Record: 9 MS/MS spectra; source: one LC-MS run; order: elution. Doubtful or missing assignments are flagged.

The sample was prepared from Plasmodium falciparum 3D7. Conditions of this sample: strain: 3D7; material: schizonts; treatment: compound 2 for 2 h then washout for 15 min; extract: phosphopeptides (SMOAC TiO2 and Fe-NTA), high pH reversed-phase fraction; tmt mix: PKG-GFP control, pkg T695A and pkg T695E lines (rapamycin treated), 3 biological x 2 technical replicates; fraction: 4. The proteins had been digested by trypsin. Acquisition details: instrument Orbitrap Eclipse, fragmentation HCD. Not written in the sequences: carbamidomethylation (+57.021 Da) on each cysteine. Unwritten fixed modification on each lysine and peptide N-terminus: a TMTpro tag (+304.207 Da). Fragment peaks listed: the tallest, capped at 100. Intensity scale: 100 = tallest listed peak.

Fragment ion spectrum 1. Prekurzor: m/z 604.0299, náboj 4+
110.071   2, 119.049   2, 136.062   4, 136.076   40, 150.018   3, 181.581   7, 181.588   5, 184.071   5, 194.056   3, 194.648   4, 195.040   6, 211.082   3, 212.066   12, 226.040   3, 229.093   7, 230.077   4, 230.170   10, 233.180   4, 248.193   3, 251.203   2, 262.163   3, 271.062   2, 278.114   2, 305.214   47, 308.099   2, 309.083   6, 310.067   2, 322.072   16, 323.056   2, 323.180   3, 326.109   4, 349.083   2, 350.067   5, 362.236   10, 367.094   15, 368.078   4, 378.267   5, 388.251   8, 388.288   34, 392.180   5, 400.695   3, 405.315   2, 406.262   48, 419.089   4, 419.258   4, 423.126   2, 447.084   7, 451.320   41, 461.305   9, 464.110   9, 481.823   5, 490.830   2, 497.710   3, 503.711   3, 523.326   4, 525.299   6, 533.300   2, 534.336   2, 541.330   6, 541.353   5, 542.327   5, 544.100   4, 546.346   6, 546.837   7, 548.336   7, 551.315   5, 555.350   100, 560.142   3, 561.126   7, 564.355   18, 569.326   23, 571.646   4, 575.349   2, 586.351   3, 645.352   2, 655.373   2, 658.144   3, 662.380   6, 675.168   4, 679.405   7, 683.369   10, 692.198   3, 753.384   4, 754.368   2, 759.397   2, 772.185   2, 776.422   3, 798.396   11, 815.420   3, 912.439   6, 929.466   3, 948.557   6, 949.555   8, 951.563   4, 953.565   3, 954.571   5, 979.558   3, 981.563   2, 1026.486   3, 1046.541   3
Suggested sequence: not identified

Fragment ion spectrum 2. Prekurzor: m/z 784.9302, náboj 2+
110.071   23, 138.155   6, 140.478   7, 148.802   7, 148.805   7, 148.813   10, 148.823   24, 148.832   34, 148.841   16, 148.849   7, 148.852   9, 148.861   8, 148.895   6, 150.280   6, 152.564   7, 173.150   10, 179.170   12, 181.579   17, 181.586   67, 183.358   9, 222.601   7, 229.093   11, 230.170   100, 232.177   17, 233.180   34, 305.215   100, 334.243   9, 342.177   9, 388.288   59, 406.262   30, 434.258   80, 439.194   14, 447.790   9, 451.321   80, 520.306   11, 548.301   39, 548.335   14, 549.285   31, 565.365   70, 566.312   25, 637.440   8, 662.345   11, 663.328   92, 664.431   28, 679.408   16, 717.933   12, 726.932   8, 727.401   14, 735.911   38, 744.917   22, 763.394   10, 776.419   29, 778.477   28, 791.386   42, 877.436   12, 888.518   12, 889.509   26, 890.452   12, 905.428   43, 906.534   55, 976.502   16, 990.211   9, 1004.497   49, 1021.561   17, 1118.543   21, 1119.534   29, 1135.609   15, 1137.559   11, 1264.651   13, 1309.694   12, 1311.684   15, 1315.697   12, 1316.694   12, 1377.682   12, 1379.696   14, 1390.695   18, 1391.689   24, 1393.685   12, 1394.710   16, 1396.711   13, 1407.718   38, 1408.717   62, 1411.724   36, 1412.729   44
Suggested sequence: ENNQDVNK - more likely than not, 75% or another sequence or form - less likely, 25%
Assigned peaks: 305.215 intact tag, 406.262 a1, 434.258 b1, 451.321 y1, 520.306 a2, 548.301 b2, 548.335 y2-17, 565.365 y2, 662.345 b3, 664.431 y3, 776.419 precursor-17^2, 877.436 a5, 889.509 y5-18, 905.428 b5, 976.502 a6, 1004.497 b6, 1021.561 y6, 1118.543 b7, 1135.609 y7

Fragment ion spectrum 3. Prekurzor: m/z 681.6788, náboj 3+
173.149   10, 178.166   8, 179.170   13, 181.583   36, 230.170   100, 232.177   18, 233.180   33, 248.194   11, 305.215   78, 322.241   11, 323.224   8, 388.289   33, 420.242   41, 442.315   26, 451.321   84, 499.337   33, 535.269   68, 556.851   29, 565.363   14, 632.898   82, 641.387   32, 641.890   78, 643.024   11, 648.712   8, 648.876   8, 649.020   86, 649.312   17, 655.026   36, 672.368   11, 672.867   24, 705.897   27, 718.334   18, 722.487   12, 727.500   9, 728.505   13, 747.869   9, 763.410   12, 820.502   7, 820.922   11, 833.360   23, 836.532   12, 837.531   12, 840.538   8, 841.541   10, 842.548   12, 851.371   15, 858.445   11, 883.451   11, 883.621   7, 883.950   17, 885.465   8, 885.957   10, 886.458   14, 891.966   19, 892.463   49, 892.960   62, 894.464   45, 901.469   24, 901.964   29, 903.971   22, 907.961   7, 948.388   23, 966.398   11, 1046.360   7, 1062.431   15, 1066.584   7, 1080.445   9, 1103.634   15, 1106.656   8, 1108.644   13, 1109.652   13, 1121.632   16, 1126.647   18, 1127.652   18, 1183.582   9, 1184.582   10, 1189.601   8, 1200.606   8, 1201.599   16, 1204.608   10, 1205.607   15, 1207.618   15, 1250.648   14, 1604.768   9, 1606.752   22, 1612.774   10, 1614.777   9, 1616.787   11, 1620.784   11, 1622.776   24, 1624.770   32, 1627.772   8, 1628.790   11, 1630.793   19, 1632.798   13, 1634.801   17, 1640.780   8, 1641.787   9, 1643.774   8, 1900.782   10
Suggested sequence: unidentified

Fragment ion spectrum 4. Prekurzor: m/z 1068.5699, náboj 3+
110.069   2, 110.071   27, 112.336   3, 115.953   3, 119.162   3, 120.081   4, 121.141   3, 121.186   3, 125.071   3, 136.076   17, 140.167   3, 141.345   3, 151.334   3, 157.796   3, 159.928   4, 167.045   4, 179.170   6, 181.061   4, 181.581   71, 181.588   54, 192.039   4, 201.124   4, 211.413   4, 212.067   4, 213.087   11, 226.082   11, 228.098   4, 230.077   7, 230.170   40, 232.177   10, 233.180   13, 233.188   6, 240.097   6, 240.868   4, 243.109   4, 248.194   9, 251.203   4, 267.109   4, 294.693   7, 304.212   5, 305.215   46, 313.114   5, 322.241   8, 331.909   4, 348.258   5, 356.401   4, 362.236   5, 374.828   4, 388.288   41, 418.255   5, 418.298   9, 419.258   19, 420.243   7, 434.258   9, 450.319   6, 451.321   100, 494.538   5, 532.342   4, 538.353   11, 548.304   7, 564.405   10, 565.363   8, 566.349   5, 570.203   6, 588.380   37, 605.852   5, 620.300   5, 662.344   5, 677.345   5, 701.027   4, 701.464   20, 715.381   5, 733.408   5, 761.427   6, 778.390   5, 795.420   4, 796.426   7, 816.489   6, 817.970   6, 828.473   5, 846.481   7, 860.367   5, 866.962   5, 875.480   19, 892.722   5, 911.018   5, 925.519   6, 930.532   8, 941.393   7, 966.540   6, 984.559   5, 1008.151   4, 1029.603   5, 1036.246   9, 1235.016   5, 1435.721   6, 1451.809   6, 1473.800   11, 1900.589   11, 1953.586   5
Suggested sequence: unidentified

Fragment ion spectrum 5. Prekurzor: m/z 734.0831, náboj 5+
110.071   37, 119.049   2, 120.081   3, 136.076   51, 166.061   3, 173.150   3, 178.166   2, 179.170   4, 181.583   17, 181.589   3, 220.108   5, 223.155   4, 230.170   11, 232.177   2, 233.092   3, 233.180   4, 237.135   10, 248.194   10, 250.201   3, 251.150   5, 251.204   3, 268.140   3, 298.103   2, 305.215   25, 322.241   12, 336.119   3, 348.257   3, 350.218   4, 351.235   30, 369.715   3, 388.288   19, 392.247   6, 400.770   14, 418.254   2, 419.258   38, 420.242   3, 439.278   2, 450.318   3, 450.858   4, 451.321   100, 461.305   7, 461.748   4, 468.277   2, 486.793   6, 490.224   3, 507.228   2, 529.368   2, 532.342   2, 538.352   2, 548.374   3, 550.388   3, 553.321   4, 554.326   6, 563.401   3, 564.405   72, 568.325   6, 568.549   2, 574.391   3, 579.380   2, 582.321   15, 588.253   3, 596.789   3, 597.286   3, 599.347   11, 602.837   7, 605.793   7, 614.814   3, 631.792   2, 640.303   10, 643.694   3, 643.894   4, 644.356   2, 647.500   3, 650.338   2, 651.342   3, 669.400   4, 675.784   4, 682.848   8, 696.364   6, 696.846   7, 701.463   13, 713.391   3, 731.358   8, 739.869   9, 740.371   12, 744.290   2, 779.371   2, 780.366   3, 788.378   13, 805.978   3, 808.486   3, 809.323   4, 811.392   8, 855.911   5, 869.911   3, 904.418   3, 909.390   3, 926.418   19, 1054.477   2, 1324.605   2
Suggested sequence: none found

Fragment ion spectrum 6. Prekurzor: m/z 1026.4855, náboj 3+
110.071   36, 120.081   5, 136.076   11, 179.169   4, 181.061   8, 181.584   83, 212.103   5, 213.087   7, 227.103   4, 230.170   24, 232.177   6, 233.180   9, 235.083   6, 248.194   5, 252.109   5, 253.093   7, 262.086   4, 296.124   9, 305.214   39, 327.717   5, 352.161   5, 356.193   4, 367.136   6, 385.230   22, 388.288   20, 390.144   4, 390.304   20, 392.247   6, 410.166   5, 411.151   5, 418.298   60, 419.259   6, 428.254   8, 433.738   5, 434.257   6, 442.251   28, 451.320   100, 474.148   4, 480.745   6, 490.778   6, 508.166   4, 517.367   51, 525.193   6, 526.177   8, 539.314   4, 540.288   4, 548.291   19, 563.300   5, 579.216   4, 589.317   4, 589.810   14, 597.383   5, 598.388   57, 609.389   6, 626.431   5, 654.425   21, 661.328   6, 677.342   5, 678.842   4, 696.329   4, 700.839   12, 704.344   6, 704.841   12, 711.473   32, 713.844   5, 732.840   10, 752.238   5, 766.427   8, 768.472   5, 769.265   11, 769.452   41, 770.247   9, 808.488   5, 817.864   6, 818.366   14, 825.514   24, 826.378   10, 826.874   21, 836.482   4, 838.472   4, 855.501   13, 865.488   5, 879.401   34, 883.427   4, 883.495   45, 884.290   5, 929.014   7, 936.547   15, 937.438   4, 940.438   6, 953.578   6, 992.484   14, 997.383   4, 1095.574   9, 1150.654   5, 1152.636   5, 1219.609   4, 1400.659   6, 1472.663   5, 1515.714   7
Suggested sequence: not identified

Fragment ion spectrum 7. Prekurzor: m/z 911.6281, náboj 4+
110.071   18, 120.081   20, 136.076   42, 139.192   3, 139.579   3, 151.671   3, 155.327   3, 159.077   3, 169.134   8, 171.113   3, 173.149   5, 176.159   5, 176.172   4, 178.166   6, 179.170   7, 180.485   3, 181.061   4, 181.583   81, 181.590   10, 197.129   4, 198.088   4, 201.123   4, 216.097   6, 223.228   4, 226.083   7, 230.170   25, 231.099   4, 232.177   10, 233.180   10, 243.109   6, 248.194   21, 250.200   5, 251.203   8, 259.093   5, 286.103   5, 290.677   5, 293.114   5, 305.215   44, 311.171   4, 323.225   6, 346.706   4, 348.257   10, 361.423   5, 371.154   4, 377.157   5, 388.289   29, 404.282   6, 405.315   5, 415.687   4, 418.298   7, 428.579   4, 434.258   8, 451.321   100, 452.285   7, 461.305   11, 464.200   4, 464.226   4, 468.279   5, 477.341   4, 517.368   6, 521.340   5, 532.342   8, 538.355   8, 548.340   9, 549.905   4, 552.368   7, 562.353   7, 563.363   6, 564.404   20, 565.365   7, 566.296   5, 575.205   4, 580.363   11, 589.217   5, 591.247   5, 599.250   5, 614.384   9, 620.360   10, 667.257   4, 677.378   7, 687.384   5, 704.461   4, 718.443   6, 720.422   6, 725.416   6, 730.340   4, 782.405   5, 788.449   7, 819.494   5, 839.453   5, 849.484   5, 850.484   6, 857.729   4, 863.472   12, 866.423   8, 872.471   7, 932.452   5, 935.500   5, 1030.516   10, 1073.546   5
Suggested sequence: no confident match

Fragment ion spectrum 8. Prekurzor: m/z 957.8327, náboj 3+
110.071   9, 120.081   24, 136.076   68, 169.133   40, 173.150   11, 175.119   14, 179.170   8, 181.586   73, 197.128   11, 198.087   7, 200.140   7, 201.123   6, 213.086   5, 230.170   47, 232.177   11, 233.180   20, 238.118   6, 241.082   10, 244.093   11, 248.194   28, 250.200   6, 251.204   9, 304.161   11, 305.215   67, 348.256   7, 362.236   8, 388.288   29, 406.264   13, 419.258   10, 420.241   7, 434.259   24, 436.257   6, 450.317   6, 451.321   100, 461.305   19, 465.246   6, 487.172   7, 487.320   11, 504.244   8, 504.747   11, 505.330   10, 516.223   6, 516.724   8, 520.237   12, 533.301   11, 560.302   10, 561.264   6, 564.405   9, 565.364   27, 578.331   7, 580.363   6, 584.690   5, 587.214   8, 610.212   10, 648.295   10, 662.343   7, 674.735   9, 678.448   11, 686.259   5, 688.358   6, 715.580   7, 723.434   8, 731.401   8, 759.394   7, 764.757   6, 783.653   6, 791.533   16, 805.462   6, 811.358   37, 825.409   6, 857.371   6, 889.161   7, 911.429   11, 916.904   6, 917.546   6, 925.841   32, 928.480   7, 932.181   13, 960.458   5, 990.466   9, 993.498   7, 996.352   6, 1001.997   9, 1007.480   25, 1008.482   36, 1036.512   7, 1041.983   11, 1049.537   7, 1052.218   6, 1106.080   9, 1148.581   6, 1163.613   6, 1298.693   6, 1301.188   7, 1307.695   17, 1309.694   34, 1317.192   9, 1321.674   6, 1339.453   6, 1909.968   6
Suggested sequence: EKTVY(+79.97)PY(+79.97)NDTTLNIK - about even, 55% or EKTVY(+79.97)PYNDT(+79.97)TLNIK - less likely, 10% or EKTVY(+79.97)PYNDTT(+79.97)LNIK - less likely, 10% or another sequence or form - less likely, 25%
Assigned peaks (top candidate): 136.076 imm(Y), 305.215 intact tag, 406.264 a1, 434.259 b1, 451.321 y1, 564.405 y2, 678.448 y3, 791.533 y4, 990.466 b10^2

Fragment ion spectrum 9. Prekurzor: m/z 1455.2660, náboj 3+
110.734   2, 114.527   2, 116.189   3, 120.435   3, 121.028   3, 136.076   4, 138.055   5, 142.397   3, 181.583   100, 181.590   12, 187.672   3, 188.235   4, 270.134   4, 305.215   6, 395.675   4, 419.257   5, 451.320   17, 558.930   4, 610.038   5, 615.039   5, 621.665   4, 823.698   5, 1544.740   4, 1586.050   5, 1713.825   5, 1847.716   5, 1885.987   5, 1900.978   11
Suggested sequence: none found